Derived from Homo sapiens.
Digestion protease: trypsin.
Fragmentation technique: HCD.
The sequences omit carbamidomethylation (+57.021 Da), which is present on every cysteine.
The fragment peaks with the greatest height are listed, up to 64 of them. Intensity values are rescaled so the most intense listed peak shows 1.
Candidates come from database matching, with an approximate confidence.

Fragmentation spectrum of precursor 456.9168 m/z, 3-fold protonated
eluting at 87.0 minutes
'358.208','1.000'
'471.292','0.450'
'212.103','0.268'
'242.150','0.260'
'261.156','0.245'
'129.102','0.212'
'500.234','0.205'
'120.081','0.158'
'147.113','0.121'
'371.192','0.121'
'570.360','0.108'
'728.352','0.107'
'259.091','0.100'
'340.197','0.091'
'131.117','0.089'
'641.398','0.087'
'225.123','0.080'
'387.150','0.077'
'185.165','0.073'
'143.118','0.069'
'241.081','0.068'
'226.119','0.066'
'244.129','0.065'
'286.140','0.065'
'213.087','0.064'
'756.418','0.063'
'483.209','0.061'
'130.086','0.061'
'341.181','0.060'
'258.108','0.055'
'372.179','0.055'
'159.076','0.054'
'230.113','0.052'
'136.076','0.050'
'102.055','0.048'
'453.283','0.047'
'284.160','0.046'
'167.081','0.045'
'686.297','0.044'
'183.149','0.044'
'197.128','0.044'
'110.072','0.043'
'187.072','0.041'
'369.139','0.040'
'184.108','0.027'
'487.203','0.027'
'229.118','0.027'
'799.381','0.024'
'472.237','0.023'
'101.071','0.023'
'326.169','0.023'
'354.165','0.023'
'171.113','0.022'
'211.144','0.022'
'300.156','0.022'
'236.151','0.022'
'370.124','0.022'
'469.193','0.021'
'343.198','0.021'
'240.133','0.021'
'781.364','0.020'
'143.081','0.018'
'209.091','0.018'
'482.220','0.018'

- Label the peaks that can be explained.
  y3+ 358.208; y4+ 471.292; internal PN 212.103; b2+ 242.150; y2+ 261.156; y1-H2O+ 129.102; b4+ 500.234; y1+ 147.113; b3+ 371.192; y5+ 570.360; b6+ 728.352; internal EE 259.091; y3-H2O+ 340.197; y6+ 641.398; b2-NH3+ 225.123; internal QEE 387.150; internal AV-CO 143.118; internal EE-H2O 241.081; y2-NH3+ 244.129; internal DAV 286.140; y7+ 756.418; b4-NH3+ 483.209; y1-NH3+ 130.086; y3-NH3+ 341.181; internal QE 258.108; internal EEI 372.179; internal DA-CO 159.076; internal QE-CO 230.113; immonium E 102.055; y4-H2O+ 453.283; internal LP-CO 183.149; internal DA 187.072; internal QEE-H2O 369.139; internal PN-CO 184.108; internal EEID 487.203; internal ID 229.118; b7+ 799.381; a4+ 472.237; immonium Q 101.071; b3-NH3+ 354.165; internal AV 171.113; internal LP 211.144; internal IDA 300.156; y4++ 236.151; a3+ 343.198; b4-H2O+ 482.220

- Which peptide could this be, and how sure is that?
  LQEEIDAVLPNK
Conf.: confident

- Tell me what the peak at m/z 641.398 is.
  You are looking at y6+ at m/z 641.398, which corresponds to the last 6 residues (AVLPNK), charge 1+.

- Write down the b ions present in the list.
  b2, b3, b4, b6 and b7.